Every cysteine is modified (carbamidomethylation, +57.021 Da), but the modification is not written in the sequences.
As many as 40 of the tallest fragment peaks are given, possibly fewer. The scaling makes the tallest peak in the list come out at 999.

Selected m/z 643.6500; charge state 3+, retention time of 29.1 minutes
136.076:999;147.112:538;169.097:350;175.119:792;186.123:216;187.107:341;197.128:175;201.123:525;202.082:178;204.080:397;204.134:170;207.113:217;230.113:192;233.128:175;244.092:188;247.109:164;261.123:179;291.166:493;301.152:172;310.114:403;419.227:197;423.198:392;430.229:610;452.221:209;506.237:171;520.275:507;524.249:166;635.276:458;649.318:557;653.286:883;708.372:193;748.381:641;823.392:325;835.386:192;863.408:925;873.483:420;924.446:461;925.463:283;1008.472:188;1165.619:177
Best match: (carb)-HELTEISNVDVETQSGK
Chance of being right: 0.90
Theoretical neutral mass: 1927.9123 Da; Precursor mass error: +8.2 ppm; Order not fixed by the main ion series: H1-E2, I6-V9
Peak annotations:
  147.112 y1
  204.134 y2
  291.166 y3
  419.227 y4
  520.275 y5
  649.318 y6
  748.381 y7
  863.408 y8
  310.114 b2
  423.198 b3
  524.249 b4
  653.286 b5
  186.123 y2-H2O
  187.107 y2-NH3
  506.237 b4-H2O
  635.276 b5-H2O
  835.386 b7-H2O
  201.123 int IS
  202.082 int SN
  230.113 int TQ
  301.152 int SNV

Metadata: The material is from Homo sapiens. Recorded for this sample: material: lung tissue; clinical group: adjacent non-tumor lung; method: label-free LC-MS/MS, Q Exactive, basic reversed-phase fractionation; fraction: bRPLC fraction 02. The digest was prepared with trypsin. The peptide ions were fragmented by HCD.